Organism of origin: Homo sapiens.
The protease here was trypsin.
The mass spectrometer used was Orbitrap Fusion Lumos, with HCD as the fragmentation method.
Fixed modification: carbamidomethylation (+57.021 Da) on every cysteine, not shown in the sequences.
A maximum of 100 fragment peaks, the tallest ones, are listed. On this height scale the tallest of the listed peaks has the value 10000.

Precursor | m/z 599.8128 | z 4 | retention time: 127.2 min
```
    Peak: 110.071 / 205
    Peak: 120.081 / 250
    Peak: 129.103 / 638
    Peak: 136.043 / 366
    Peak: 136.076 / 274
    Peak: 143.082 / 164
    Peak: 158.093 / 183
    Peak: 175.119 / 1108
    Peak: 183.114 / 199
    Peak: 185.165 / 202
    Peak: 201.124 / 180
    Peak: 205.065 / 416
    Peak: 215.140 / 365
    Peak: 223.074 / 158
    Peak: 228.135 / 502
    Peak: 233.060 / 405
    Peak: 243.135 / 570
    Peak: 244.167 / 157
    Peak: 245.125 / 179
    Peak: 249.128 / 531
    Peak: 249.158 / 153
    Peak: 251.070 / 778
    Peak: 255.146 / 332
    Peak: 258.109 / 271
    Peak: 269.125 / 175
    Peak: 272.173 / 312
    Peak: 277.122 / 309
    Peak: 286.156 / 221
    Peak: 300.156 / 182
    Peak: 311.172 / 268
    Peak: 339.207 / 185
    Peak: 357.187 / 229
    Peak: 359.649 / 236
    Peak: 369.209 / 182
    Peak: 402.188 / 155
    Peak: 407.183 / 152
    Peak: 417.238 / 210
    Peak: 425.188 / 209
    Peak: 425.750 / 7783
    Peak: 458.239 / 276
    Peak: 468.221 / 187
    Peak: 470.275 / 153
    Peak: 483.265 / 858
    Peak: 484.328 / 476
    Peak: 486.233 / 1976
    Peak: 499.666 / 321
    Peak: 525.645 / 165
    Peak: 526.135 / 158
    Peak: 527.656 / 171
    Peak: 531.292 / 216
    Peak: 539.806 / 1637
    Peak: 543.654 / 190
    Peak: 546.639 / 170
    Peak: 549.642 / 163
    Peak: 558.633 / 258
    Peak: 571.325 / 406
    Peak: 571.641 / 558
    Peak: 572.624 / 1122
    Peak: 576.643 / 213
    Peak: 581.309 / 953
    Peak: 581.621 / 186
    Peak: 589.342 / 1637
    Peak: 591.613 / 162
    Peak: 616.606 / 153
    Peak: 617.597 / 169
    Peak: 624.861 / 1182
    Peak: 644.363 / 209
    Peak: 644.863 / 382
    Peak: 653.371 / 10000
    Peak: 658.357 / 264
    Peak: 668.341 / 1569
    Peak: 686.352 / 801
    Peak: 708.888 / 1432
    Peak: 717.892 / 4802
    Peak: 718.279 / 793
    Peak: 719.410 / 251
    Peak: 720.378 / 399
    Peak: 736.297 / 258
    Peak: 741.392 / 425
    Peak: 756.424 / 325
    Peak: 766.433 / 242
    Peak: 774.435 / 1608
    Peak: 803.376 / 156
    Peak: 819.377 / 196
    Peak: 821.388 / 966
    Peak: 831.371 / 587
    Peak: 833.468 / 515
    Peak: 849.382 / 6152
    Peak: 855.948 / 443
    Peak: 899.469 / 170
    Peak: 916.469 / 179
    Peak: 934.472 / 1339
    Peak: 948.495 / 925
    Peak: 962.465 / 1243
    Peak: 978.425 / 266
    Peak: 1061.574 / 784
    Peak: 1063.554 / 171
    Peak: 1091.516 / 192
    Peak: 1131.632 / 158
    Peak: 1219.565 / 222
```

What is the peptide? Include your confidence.
ERAEISM[Dioxidation]LEGAVLDIRYGVSR
P(correct): 90%

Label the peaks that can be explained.
136.08 (imm Y) | 158.09 (y1-NH3+) | 175.12 (y1+) | 183.11 (internal IS-H2O) | 201.12 (internal IS) | 215.14 (internal EI-CO) | 223.07 (internal SM[Dioxidation]-CO) | 228.14 (internal GAV) | 233.06 (internal SM[Dioxidation]-H2O) | 243.14 (internal EI) | 245.13 (y2-NH3+) | 249.13 (internal M[Dioxidation]L-CO) | 251.07 (internal SM[Dioxidation]) | 258.11 (internal EGA) | 269.13 (b2-NH3+) | 277.12 (internal M[Dioxidation]L) | 286.16 (b2+) | 300.16 (internal LEG) | 357.19 (b3+) | 369.21 (y6++) | 417.24 (y7-NH3++) | 425.75 (y7++) | 458.24 (a4+) | 468.22 (b4-H2O+) | 470.28 (internal RAEI) | 483.27 (y8++) | 486.23 (b4+) | 531.29 (y9-NH3++) | 539.81 (y9++) | 581.31 (y5+) | 589.34 (y10++) | 624.86 (y11++) | 644.36 (y12-H2O++) | 644.86 (y12-NH3++) | 653.37 (y12++) | 658.36 (a6+) | 668.34 (b6-H2O+) | 686.35 (b6+) | 708.89 (y13-H2O++) | 717.89 (y13++) | 720.38 (y6-NH3+) | 774.44 (y14++) | 821.39 (a7+) | 831.37 (b7-H2O+) | 833.47 (y7-NH3+) | 849.38 (b7+) | 855.95 (y15++) | 899.47 (y16++) | 934.47 (a8+) | 948.50 (y8-NH3+) | 962.47 (b8+) | 1061.57 (y9-NH3+) | 1091.52 (b9+) | 1219.57 (b11+)

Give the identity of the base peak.
m/z 653.371 is y12++: the last 12 residues (GAVLDIRYGVSR), charge 2+.